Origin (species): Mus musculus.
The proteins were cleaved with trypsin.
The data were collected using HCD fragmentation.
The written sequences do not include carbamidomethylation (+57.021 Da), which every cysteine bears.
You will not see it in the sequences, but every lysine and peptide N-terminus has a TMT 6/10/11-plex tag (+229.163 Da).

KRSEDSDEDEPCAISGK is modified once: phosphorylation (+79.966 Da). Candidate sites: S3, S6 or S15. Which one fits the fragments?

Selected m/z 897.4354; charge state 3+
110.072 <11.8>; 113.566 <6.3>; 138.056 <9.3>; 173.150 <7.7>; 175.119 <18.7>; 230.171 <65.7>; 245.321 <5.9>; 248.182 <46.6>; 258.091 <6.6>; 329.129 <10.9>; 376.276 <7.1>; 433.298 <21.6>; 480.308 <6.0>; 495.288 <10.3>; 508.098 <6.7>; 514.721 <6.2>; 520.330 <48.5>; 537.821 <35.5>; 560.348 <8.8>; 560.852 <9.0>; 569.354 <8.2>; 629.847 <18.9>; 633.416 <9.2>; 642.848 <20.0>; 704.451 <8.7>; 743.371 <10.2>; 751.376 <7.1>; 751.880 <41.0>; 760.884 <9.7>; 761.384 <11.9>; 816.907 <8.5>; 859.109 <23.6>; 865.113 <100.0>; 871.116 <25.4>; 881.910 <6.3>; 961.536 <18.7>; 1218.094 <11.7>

The location is S6: KRSEDS[Phospho]DEDEPCAISGK. The ion evidence from b4^2 at 480.308 and b5^2 at 537.821 matches a modified S6 and not a modification on S3. Modification at S6 explains y3 at 520.330, y4 at 633.416 and y7 at 961.536; modification at S15 does not.

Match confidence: very strong
Assignments: 376.28: y1 | 433.30: y2 | 520.33: y3 | 633.42: y4 | 704.45: y5 | 961.54: y7 | 480.31: b4^2 | 537.82: b5^2 | 629.85: b7-H3PO4^2 | 751.88: b9-H3PO4^2 | 329.13: internal PCA | 230.17: cleaved tag